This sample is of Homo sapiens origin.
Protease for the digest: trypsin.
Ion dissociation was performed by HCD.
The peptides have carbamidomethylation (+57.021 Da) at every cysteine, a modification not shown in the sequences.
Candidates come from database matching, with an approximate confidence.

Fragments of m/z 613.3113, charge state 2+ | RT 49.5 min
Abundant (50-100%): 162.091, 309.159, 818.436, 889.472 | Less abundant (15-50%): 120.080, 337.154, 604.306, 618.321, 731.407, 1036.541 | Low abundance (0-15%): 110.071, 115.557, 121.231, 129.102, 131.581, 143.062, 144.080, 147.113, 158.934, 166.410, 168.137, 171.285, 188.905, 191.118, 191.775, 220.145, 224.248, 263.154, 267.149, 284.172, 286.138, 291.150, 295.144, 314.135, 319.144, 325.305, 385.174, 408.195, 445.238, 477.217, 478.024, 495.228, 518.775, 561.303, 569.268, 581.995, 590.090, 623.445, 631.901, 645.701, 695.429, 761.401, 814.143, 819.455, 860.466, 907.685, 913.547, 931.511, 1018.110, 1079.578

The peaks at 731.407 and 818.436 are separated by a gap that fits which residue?
Measured gap 87.029 versus residue mass 87.032: a match to serine (S).

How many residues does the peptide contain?
The peptide is 10 residues long.

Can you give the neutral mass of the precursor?
Applying (m/z − 1.00728) × 2 yields 1224.608 Da.

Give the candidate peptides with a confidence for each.
(ac)-FFASIGEREK
Confidence: almost certain

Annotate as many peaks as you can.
[(147.113, "y1"), (561.303, "y4"), (618.321, "y5"), (731.407, "y6"), (818.436, "y7"), (889.472, "y8"), (445.238, "y8(2+)"), (1036.541, "y9"), (518.775, "y9(2+)"), (337.154, "b2"), (408.195, "b3"), (495.228, "b4"), (129.102, "y1-18"), (319.144, "b2-18"), (477.217, "b4-18"), (162.091, "a1"), (309.159, "a2"), (604.306, "precursor-18(2+)"), (120.080, "immonium F")]

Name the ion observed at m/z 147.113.
m/z 147.113 is y1: the last residue (K), charge 1+.

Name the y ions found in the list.
y1, y4, y5, y6, y7, y8 and y9.

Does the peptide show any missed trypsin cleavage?
1 left uncut: after R8.